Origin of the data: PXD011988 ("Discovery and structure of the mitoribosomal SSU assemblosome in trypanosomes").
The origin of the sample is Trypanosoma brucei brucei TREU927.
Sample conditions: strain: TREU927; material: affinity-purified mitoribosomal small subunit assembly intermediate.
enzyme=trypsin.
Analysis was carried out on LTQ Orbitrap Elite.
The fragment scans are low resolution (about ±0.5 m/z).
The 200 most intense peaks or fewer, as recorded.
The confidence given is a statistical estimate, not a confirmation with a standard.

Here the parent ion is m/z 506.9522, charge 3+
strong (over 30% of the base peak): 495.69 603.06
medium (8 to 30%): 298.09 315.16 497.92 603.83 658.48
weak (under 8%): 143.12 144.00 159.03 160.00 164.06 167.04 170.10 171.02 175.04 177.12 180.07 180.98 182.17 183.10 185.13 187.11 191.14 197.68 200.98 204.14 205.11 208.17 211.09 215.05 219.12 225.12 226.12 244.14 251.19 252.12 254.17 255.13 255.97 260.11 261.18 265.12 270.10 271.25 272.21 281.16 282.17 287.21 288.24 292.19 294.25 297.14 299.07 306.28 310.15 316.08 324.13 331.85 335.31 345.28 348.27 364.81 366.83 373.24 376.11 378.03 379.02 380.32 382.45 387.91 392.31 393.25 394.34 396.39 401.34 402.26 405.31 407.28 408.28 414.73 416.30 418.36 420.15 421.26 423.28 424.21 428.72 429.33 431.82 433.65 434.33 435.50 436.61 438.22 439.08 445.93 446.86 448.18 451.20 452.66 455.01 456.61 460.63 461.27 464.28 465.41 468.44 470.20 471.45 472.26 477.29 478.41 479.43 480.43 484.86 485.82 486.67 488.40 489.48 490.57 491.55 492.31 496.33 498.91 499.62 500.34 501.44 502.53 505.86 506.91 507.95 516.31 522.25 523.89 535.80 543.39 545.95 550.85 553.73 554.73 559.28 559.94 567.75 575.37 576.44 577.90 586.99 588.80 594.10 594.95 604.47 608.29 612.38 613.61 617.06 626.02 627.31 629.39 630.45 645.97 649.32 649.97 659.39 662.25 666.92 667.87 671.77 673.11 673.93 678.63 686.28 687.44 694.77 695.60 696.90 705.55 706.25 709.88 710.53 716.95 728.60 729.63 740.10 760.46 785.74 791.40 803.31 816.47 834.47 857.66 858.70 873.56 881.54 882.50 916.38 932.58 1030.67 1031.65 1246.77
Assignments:
175.04  y1 +R
288.24  y2 +L
401.34  y3 +L
500.34  y4 +V
629.39  y5 +E
497.92  y8^2+ +HEV
603.06  y10^2+ +PL
666.92  y11^2+ +Q
315.16  b2 +WQ
445.93  b7^2+
559.94  b9^2+ +EV
298.09  b2-17
402.26  y3 M+1
501.44  y4 M+1
Rank 1: WQPLHEVEVLLR
ID confidence: secure
Other candidates: -
Calculated mass: 1517.8354 Da
Share of listed intensity explained: 42%
Backbone bonds with an ion: 8 of 11
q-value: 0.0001
Protein match: Uncharacterized protein (Tb10.70.3940, Q38BP8)
Protein positions: 499-510
Protein's organism: Trypanosoma brucei
Precursor neutral mass: 1517.835 Da
Order taken from the database: P3-L4, H5-V7